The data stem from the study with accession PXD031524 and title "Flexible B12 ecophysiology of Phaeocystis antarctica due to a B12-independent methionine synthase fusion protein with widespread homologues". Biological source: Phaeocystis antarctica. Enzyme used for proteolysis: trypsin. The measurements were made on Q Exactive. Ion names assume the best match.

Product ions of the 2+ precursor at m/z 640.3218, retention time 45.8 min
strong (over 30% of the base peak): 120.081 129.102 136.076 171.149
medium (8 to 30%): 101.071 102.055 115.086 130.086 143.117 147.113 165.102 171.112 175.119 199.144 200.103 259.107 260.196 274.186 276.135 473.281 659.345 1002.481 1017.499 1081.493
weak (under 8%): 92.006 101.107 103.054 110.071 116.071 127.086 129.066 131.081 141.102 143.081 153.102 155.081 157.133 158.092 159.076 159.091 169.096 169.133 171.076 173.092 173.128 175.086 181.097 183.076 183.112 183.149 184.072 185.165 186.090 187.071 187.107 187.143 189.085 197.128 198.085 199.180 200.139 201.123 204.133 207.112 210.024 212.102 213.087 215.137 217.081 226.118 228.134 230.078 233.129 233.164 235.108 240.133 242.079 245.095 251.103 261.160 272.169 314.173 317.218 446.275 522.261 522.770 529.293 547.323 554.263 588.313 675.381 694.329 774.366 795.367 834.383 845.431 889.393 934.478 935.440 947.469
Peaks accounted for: 147.11: y1 | 260.20: y2 | 446.28: y3 | 547.32: y4 | 675.38: y6 | 1081.49: y10 | 199.14: b2 | 314.17: b3 | 129.10: y1-H2O | 130.09: y1-NH3 | 1017.50: y10-CH4SO | 171.15: a2 | 101.11: immonium K | 159.09: immonium W
Sequence: VVDGSM(ox)GATWLK
Confidence: 99%
Competing matches: none close
Molecular formula: C56H90N14O18S
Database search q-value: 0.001
Protein: Acetyltransferase component of pyruvate dehydrogenase complex (PANT1444_LOCUS9103, A0A7S0EIA6)
Position in protein: 409-420
Organism: Phaeocystis antarctica